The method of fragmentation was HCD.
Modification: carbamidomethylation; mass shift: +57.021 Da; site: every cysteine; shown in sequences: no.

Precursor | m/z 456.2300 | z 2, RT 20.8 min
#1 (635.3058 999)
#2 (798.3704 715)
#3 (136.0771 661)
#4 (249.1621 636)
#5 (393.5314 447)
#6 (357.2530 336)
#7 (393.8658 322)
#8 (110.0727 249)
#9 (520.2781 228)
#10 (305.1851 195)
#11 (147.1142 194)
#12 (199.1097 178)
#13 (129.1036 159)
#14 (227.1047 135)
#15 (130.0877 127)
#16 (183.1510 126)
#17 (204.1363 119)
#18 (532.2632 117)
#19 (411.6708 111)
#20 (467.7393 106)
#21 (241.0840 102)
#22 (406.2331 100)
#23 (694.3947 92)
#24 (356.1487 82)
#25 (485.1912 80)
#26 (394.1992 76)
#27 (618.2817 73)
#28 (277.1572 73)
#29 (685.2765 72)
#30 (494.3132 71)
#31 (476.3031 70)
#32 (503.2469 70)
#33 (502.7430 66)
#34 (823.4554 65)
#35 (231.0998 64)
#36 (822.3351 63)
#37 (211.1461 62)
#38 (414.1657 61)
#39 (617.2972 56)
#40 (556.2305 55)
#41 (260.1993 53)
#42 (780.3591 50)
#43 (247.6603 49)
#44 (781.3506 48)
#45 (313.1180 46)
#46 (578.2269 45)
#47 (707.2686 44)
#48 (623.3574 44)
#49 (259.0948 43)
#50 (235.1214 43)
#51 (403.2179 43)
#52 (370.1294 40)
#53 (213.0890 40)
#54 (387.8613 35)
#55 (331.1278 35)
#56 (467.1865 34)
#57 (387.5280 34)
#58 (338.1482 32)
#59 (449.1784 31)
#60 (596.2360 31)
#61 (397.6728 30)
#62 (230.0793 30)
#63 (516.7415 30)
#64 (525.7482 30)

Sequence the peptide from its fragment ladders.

The precursor m/z of 456.2300 at charge 2+ translates to a neutral mass of 910.445 Da.

y series, read from the C-terminus, beginning at water plus a proton (19.018):
y1 147.1142: +128.0964 = K
y2 204.1363: +57.0221 = G
y3 305.1851: +101.0488 = T
y4 406.2331: +101.0480 = T
y5 520.2781: +114.0450 = N
y6 635.3058: +115.0277 = D
y7 798.3704: +163.0646 = Y
How far from the last y ion to MH+? 113.08 = L/I

The match is the peptide LYDNTTGK. Its calculated mass is 910.440 Da. The mass differences alone cannot distinguish L from I.

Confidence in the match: 99%
Matched peaks:
129.1036  y1-H2O
130.0877  y1-NH3
136.0771  imm Y
147.1142  y1
204.1363  y2
230.0793  internal-DN
249.1621  a2
277.1572  b2
305.1851  y3
313.1180  internal-DNT-H2O
331.1278  internal-DNT
406.2331  y4
503.2469  y5-NH3
520.2781  y5
617.2972  y6-H2O
618.2817  y6-NH3
635.3058  y6
780.3591  y7-H2O
781.3506  y7-NH3
798.3704  y7